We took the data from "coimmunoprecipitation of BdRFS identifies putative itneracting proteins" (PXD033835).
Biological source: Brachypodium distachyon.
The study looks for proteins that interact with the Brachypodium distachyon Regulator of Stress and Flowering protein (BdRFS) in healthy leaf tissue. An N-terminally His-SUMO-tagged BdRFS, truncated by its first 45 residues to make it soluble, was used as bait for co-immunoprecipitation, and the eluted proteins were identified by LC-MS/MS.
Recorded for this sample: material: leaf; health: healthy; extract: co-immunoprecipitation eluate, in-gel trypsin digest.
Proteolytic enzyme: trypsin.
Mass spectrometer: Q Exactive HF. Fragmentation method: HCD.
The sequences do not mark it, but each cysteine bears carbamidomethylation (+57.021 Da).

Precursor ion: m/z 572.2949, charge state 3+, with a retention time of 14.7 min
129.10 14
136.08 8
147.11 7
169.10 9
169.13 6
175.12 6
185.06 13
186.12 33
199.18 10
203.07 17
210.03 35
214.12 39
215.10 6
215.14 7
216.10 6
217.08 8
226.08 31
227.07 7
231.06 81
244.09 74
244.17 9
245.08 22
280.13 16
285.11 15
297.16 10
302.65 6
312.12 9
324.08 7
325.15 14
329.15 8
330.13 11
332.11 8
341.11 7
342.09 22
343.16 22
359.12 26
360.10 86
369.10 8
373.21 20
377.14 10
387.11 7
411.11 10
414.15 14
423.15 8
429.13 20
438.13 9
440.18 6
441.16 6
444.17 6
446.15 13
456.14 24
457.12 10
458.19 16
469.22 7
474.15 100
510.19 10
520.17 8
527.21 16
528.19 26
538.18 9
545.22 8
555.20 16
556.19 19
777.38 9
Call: LLDSHLVPM[+15.9949]STAAESK
Reliability: tentative
Other candidates: none
Neutral mass: 1713.863 Da
Annotation: 129.10 (y1-H2O), 147.11 (y1), 199.18 (a2), 469.22 (y9 2+)